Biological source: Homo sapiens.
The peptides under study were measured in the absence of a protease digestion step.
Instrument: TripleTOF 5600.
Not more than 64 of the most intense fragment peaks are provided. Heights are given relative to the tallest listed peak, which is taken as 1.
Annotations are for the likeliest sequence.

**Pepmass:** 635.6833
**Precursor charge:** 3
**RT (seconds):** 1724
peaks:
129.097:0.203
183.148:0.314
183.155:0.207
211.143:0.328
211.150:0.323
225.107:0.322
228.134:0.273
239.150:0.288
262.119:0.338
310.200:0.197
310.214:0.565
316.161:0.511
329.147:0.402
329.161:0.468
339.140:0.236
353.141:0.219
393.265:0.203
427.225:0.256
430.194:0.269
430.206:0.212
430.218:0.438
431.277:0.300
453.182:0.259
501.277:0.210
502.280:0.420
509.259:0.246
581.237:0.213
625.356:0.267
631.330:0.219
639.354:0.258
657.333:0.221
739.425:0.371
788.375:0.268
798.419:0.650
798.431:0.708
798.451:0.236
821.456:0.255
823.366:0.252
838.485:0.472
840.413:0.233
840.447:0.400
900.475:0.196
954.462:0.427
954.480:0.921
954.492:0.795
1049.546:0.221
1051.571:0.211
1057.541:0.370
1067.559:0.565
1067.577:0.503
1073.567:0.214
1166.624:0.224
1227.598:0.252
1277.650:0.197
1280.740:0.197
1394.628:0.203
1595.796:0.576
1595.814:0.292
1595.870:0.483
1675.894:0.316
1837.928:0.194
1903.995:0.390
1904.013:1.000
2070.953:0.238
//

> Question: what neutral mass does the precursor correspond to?
1904.028 Da, the result of (m/z minus 1.00728) times 3.

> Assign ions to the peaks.
mz,ion
431.277,y4
639.354,y6
840.447,y9
954.480,y10
1067.559,y11
1166.624,y12
1595.814,y16
798.419,y16++
211.143,b2
310.214,b3
625.356,b6
739.425,b7
838.485,b8
1049.546,y11-H2O
821.456,b8-NH3
183.148,a2
316.161,int. PAF
339.140,int. GGSH
430.206,int. PAFN

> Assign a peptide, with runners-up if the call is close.
LPVPAFNVINGGSHAGNKL
P(correct): 0.99
Alternatives: n/a

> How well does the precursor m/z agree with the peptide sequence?
Compared with the calculated m/z (635.6829), the error amounts to +0.7 ppm.

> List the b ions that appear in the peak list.
b2, b3, b6, b7 and b8.

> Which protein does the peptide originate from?
Gamma-enolase (ENO2, P09104), residues 145 to 163; it is shared, with other genes numbering 2.